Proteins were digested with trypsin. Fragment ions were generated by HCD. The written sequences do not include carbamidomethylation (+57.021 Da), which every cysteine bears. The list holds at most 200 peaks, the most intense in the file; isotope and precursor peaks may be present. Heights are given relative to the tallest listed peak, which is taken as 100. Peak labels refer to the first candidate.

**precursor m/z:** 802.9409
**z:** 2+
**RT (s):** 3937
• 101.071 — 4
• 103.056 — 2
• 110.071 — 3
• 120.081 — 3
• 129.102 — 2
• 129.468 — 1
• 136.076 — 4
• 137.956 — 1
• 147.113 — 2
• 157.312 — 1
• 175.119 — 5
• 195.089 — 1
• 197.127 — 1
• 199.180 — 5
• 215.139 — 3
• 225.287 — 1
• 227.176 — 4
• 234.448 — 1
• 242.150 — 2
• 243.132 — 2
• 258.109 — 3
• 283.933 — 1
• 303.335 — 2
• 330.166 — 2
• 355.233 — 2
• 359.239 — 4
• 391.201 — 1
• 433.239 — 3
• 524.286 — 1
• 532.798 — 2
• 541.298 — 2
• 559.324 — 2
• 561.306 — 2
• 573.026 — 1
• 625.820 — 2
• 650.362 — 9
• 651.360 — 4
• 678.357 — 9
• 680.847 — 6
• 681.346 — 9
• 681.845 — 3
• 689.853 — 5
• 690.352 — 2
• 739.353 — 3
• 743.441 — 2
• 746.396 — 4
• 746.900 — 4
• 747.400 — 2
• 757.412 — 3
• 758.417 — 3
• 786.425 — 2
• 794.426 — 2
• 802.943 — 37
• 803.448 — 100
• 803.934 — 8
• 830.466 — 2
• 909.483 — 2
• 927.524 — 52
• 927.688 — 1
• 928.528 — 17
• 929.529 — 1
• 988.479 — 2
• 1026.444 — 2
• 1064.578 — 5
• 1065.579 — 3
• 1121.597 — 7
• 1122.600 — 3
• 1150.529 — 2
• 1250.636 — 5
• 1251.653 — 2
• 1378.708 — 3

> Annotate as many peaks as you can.
immonium Q 101.071, immonium H 110.071, y1 175.119, internal GH 195.089, a2 199.180, b2 227.176, internal IQ 242.150, internal QE 258.109, b3 355.233, y3 359.239, y10-NH3++ 524.286, y10++ 532.798, b5 541.298, y5 559.324, y11++ 561.306, y12++ 625.820, a6 650.362, a6 M+1 651.360, b6 678.357, y13-H2O++ 680.847, y13-NH3++ 681.346, y13-NH3++ M+1 681.845, y13++ 689.853, y13++ M+1 690.352, y7 743.441, y14++ 746.396, y14++ M+1 746.900, y14++ M+2 747.400, parent-NH3++ 794.426, parent++ 802.943, y8 830.466, y9 927.524, y9 M+1 928.528, y9 M+2 929.529, y10 1064.578, y10 M+1 1065.579, y11 1121.597, y11 M+1 1122.600, y12 1250.636, y13 1378.708

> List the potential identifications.
IIQEGHPSALAEAIR
Match confidence: 0.99

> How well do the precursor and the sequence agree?
The expected m/z is 802.9414, making the error -0.6 ppm.

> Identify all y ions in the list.
y1, y3, y5, y7, y8, y9, y10, y11, y12, y13 and y14.

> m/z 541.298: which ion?
m/z 541.298 is assigned as b5, that is, the first 5 residues (IIQEG), charge 1+.

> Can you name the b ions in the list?
b2, b3, b5 and b6.